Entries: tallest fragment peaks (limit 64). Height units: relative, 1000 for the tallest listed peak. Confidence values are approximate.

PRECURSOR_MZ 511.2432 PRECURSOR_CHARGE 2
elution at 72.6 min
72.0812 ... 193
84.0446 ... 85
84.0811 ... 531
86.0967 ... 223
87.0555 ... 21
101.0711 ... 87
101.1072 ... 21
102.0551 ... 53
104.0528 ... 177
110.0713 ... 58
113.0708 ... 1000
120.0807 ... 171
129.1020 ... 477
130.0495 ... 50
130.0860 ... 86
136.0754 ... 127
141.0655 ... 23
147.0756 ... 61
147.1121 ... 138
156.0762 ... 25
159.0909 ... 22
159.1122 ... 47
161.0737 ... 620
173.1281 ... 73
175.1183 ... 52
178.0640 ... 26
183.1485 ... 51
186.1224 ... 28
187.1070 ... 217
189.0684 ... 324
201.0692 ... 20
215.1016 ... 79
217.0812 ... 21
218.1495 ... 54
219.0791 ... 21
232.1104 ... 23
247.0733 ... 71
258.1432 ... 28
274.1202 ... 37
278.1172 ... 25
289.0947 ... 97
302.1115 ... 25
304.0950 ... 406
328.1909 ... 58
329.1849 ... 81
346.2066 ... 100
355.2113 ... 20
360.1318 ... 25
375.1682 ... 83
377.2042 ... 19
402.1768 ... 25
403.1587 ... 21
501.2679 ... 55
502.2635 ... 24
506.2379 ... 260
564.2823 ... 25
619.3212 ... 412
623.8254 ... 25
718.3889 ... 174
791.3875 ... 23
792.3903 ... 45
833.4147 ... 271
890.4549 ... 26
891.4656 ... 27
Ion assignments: 72.0812 is immonium V; 84.0446 is immonium Q-NH3; 84.0811 is immonium K-NH3; 86.0967 is immonium L/I; 101.0711 is immonium Q; 101.1072 is immonium K; 104.0528 is immonium M; 129.1020 is y1-H2O; 130.0860 is y1-NH3; 147.1121 is y1; 161.0737 is a2; 187.1070 is int. DV-CO; 189.0684 is b2; 215.1016 is int. DV; 218.1495 is y2; 219.0791 is int. MD-CO; 247.0733 is int. MD; 274.1202 is int. LC[+57.0215]; 289.0947 is int. C[+57.0215]Q; 304.0950 is b3; 346.2066 is y3; 360.1318 is int. C[+57.0215]QA; 375.1682 is a4; 402.1768 is int. LC[+57.0215]Q; 403.1587 is b4; 506.2379 is y4; 619.3212 is y5; 718.3889 is y6; 833.4147 is y7
Best candidate: GMDVLC[+57.0215]QAK, probability 0.99
PTMs: carbamidomethylation on C6 | Precursor error: -1.4 ppm | Explained intensity: 68% | Bond coverage: 7 of 8 | Observed mass: 1020.472 Da | Residues the ladder does not order: G1-M2

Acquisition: The sample is from Homo sapiens. Sample conditions: strain: K562; treatment: none (nuclear proteome); extract: nuclear extract, FASP digest; method: label-free, UPS2 spike-in. Precursor fragmentation: HCD.